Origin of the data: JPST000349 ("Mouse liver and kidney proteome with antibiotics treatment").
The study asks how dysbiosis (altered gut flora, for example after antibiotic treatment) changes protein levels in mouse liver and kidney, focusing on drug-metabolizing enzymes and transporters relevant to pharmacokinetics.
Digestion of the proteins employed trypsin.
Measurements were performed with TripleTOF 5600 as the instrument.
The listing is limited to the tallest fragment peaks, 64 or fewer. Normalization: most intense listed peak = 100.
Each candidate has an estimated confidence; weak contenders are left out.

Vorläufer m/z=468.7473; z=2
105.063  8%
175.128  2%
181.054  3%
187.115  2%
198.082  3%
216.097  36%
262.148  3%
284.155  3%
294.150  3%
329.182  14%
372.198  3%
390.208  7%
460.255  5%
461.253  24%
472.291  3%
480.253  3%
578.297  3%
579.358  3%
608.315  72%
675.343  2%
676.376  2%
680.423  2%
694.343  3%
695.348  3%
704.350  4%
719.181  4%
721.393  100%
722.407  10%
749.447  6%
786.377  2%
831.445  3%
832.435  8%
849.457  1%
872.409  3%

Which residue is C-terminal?
R, that is, arginine.

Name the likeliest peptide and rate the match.
SQLFAQSR
Match confidence: 99%
Alternatives: nothing close

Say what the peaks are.
216.097 (b2+), 262.148 (y2+), 329.182 (b3+), 372.198 (y3-H2O+), 390.208 (y3+), 460.255 (internal-QLFA), 608.315 (y5+), 675.343 (b6+), 721.393 (y6+), 831.445 (y7-H2O+), 832.435 (y7-NH3+), 849.457 (y7+)